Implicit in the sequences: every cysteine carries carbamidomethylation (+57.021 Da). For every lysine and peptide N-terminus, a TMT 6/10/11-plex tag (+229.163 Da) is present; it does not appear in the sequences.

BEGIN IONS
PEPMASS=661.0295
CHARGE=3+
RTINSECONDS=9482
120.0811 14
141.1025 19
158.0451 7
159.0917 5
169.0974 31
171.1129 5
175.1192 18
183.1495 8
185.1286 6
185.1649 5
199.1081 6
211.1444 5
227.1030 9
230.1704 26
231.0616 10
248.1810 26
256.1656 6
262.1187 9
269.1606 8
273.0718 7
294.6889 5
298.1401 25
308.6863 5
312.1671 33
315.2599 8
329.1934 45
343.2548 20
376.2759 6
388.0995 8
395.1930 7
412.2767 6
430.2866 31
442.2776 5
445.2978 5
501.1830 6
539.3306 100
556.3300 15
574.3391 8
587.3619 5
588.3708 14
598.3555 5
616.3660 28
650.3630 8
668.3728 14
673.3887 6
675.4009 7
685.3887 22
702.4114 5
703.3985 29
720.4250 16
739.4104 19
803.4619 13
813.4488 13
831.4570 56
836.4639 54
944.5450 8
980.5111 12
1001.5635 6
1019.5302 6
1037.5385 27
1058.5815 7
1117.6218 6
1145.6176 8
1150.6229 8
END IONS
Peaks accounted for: 175.1192 (y1); 329.1934 (y3); 442.2776 (y4); 539.3306 (y5); 668.3728 (y6); 739.4104 (y7); 836.4639 (y8); 980.5111 (y10); 1037.5385 (y11); 1150.6229 (y12); 343.2548 (b1); 430.2866 (b2); 616.3660 (b3); 703.3985 (b4); 831.4570 (b5); 944.5450 (b6); 1001.5635 (b7); 1058.5815 (b8); 1145.6176 (b9); 312.1671 (y3-NH3); 650.3630 (y6-H2O); 1019.5302 (y11-H2O); 412.2767 (b2-H2O); 598.3555 (b3-H2O); 685.3887 (b4-H2O); 813.4488 (b5-H2O); 315.2599 (a1); 588.3708 (a3); 675.4009 (a4); 803.4619 (a5); 1117.6218 (a9); 141.1025 (PA-CO internal); 169.0974 (PA internal); 171.1129 (LG internal); 183.1495 (PI-CO internal); 199.1081 (EP-CO internal); 211.1444 (PI internal); 227.1030 (EP internal); 298.1401 (PAE internal); 395.1930 (PAEP internal); 159.0917 (imm(W)); 230.1704 (intact tag)
Candidates, best first:
- LSWSQLGGSPAEPIPGR (firm)
Modified residues: only the fixed ones | Formula: C86[13C]4H142N23[15N]O26 | Theoretical neutral mass: 1980.0632 Da | Intensity explained: 81% | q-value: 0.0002 | Source protein: Basal cell adhesion molecule (BCAM, P50895) | Observed mass: 1980.067 Da | Residues the ladder does not order: P15-G16

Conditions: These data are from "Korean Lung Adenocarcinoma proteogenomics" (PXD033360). The sample was sourced from Homo sapiens. Digestion protease: trypsin. Fragmentation by HCD; spectra measured on Q Exactive.